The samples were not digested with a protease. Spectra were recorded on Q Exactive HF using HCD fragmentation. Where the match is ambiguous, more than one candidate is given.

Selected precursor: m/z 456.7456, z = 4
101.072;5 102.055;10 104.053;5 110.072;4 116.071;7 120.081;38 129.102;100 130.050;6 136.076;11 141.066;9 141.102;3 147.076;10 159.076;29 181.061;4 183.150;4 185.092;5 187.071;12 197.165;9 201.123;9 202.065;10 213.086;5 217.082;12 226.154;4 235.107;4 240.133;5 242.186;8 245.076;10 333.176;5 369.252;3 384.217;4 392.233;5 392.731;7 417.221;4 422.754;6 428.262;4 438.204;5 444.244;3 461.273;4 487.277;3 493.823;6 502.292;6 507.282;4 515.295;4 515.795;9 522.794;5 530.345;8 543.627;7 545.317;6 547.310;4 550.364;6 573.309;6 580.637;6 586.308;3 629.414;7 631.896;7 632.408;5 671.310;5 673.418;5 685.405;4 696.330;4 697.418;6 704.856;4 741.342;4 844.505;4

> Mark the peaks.
333.176  y3
461.273  y4
493.823  y9++
550.364  y10++
631.896  y11++
697.418  y12++
187.071  b2
444.244  y4-NH3
159.076  a2
102.055  imm E
104.053  imm M
136.076  imm Y

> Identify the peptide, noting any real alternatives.
DADEMYLKGKLVKKEG [almost certain]

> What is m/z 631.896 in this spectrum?
The ion y11++ gives the peak at m/z 631.896; it corresponds to the last 11 residues (YLKGKLVKKEG), charge 2+.

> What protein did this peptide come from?
Fast skeletal muscle myosin heavy chain isoform 2 (G0YU49), residues 42 to 57; the same sequence is also encoded elsewhere (other genes: 3).

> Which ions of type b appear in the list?
b2.